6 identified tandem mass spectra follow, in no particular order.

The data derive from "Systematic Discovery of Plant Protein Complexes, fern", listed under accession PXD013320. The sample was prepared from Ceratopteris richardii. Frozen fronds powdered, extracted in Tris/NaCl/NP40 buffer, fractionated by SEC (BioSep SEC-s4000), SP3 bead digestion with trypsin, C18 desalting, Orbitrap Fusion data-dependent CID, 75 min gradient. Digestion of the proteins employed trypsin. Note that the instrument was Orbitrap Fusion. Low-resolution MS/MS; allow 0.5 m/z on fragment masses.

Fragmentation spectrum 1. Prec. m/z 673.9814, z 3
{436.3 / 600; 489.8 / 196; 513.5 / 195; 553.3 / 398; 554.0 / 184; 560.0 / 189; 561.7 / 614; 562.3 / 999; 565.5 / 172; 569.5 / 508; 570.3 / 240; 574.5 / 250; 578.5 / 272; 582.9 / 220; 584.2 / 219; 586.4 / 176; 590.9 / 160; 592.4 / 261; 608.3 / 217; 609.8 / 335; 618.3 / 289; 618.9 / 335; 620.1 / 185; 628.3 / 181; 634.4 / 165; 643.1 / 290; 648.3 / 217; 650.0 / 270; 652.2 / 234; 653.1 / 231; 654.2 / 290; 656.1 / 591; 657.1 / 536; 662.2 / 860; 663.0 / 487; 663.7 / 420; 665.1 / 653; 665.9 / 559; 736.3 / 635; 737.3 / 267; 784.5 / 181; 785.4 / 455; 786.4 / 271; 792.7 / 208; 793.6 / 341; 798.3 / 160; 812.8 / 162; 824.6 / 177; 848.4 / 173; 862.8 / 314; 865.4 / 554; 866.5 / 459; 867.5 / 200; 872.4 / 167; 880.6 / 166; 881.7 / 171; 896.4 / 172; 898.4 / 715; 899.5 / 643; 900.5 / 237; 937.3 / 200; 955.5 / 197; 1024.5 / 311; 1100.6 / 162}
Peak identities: 436.3 y4, 736.3 y7, 865.4 y8, 489.8 y9++, 561.7 y11++, 618.3 y12++, 785.4 b6, 898.4 b7, 955.5 b8, 578.5 b10++, 643.1 b11++, 848.4 y8-NH3, 569.5 b10-H2O++, 737.3 y7 isotope, 786.4 b6 isotope
Candidates, best first: {"YDYTELLGSLEGNEGFGR": "90%"}
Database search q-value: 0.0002
Taxon: Ceratopteris richardii

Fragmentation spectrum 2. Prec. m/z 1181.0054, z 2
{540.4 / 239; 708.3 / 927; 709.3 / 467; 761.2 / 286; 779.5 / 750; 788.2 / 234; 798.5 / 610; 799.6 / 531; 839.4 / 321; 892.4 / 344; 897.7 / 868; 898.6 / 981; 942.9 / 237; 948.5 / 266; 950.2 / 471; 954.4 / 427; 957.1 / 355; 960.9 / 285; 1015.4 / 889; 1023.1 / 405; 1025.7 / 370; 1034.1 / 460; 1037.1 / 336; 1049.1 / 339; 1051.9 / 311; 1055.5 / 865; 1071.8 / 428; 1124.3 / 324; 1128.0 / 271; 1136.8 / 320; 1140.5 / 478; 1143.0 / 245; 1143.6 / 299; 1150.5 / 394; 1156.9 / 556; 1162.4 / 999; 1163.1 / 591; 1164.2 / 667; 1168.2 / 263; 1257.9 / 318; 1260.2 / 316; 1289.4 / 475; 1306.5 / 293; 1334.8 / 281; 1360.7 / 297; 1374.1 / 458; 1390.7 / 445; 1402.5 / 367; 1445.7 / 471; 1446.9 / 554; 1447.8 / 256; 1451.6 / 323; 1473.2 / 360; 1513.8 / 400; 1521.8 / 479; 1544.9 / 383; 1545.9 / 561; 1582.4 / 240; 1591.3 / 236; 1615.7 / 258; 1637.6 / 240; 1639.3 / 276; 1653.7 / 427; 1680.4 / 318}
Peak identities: 540.4 y4, 708.3 y6, 779.5 y7, 892.4 y8, 1055.5 y9, 1390.7 y12, 1521.8 y13, 1034.1 y18++, 1143.6 b10, 1306.5 b11, 1582.4 b13, 1653.7 b14, 954.4 b8-NH3, 761.2 y13++ or y7-H2O, 709.3 y6 isotope
Candidates, best first: {"FFGMDNQMGDYYIAPAFMDK": "90%"}
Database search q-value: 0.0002
Taxon: Ceratopteris richardii

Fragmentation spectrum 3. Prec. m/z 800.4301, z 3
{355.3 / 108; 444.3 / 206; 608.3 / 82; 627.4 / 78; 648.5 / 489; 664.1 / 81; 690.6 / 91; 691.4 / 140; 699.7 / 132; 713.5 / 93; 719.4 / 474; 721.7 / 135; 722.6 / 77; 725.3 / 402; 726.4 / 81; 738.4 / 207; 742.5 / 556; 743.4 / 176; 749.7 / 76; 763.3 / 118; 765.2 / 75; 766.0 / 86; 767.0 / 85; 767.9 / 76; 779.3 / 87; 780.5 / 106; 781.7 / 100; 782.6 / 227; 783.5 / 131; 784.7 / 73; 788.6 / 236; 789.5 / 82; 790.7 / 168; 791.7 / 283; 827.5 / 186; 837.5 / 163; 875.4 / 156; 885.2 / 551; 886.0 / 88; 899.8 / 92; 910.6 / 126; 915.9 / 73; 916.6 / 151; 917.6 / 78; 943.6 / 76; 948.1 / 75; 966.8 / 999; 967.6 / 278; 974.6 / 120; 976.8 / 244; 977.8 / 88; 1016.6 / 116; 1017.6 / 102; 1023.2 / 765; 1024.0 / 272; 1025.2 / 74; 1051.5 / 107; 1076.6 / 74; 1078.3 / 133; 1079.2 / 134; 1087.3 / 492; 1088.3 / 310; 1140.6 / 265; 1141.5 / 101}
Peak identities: 1016.6 y9, 742.5 y13++, 827.5 y15++, 885.2 y16++, 966.8 y17++, 1023.2 y18++, 1087.3 y19++, 725.3 y19+++, 355.3 b3, 916.6 b8, 974.6 b17-H2O++, 917.6 b8 isotope
Candidates, best first: {"LLQLYDGLPELKPEEQVTGEK": "90%"}
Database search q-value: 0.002
Taxon: Ceratopteris richardii

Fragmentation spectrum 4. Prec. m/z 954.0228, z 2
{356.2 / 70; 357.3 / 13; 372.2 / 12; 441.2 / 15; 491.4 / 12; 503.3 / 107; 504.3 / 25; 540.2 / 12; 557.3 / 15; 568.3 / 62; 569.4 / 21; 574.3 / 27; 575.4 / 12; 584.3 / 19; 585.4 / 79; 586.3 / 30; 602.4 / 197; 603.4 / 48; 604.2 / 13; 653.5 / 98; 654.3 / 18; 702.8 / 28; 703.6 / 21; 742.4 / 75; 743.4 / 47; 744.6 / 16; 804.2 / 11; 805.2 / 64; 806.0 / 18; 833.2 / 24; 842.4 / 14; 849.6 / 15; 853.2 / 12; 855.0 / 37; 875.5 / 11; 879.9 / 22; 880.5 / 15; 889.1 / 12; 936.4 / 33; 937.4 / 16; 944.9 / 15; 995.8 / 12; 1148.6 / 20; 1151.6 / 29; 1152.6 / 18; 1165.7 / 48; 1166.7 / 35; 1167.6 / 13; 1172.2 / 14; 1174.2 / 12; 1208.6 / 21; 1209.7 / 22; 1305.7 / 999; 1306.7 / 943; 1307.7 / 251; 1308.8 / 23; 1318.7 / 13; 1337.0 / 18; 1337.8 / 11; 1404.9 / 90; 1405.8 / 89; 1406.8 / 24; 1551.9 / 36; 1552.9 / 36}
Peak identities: 742.4 y6, 1151.6 y10, 1208.6 y11, 1305.7 y12, 653.5 y12++, 1404.9 y13, 702.8 y13++, 1551.9 y14, 833.2 y15++, 356.2 b3, 503.3 b4, 602.4 b5, 1165.7 b11, 585.4 b5-NH3, 1148.6 b11-NH3, 574.3 a5, 357.3 b3 isotope, 504.3 b4 isotope, 586.3 b5-NH3 isotope, 603.4 b5 isotope, 743.4 y6 isotope, 1152.6 y10 isotope, 1166.7 b11 isotope, 1306.7 y12 isotope, 1405.8 y13 isotope, 1552.9 y14 isotope
Candidates, best first: {"NQLFVPGPVNVPEEVLR": "99%"}
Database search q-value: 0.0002
Taxon: Ceratopteris richardii

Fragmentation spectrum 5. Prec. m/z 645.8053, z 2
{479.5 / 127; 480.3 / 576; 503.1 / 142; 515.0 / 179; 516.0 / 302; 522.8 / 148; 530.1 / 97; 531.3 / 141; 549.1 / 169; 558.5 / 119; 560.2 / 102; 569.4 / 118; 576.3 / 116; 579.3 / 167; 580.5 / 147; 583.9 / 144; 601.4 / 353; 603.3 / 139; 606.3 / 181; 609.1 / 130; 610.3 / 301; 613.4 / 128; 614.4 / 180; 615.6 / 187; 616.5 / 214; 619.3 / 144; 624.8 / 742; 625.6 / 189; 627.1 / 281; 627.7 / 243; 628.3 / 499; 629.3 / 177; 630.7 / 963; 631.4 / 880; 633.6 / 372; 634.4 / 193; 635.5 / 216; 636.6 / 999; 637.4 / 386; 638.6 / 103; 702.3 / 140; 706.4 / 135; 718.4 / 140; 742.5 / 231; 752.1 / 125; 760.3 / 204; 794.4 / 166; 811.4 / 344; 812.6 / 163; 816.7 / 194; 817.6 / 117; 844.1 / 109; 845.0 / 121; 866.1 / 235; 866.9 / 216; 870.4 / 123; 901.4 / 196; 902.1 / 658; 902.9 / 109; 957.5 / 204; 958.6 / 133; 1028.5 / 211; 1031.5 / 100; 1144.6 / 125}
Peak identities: 480.3 y4, 742.5 y6, 870.4 y7, 957.5 y8, 479.5 y8++, 1028.5 y9, 515.0 y9++, 811.4 b7, 1144.6 b10, 531.3 b5-H2O, 636.6 prec-H2O++, 812.6 b7 isotope, 958.6 y8 isotope
Candidates, best first: {"DFASQVYSVM(ox)K": "99%"}
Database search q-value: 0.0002
Taxon: Ceratopteris richardii

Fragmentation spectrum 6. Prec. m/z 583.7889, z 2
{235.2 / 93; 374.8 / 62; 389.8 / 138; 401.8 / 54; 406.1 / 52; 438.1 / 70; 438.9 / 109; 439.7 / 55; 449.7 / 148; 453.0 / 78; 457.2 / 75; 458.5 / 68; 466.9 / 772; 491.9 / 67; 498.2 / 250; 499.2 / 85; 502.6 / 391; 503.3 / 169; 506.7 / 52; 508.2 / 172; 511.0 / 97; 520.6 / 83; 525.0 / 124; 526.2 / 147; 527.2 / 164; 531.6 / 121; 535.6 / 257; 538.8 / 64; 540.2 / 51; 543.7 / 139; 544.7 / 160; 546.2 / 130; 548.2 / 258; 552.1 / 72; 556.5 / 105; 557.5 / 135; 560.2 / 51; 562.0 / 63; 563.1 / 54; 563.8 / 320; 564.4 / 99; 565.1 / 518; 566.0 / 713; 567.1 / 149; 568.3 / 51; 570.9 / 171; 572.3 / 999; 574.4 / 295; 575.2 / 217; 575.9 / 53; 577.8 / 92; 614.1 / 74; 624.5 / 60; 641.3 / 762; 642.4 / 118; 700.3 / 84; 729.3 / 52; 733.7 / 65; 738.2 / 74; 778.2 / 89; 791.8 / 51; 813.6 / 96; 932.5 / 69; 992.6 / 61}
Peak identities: 457.2 y5, 641.3 y7, 778.2 y8, 389.8 y8++, 932.5 y10, 466.9 y10++, 502.6 y11++, 235.2 b2, 526.2 b5, 992.6 b11, 527.2 y6-NH3, 508.2 b5-H2O, 498.2 a5, 642.4 y7 isotope
Candidates, best first: {"YAGPHPSPGGAR": "99%"}
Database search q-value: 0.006
Taxon: Ceratopteris richardii